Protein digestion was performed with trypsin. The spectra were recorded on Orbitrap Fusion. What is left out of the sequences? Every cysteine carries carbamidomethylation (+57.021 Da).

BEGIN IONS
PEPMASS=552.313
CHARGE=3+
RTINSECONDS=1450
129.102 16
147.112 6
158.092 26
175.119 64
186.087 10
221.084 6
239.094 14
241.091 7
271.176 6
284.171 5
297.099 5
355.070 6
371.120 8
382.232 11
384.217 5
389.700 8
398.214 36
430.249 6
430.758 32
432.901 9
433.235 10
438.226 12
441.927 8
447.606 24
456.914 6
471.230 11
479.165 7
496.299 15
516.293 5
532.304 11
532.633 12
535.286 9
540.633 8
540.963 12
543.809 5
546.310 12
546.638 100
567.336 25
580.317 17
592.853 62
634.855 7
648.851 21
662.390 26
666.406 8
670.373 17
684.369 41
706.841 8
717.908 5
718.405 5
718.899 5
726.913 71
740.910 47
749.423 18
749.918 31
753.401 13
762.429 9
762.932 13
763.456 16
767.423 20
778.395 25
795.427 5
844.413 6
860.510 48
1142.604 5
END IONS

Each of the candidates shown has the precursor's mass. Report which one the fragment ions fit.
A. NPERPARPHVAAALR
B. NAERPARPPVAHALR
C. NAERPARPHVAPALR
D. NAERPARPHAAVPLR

B, i.e. NAERPARPPVAHALR. Ion types: b and y; matched: 4 for A, 18 for B, 13 for C and 12 for D.

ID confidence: firm
Peaks accounted for: 175.119 (y1), 496.299 (y4), 567.336 (y5), 284.171 (y5 2+), 666.406 (y6), 763.456 (y7), 382.232 (y7 2+), 860.510 (y8), 430.758 (y8 2+), 592.853 (y11 2+), 447.606 (y12 3+), 186.087 (b2), 471.230 (b4), 795.427 (b7), 398.214 (b7 2+), 580.317 (b11 2+), 648.851 (b12 2+), 684.369 (b13 2+), 740.910 (b14 2+), 271.176 (y2-NH3), 662.390 (y12-NH3 2+), 726.913 (y13-NH3 2+), 762.429 (y14-NH3 2+), 778.395 (b7-NH3), 389.700 (b7-NH3 2+), 438.226 (b8-NH3 2+), 1142.604 (b11-NH3), 158.092 (a2), 767.423 (a7), 546.310 (precursor-H2O 3+), 546.638 (precursor-NH3 3+), 762.932 (y14-NH3 2+ isotope)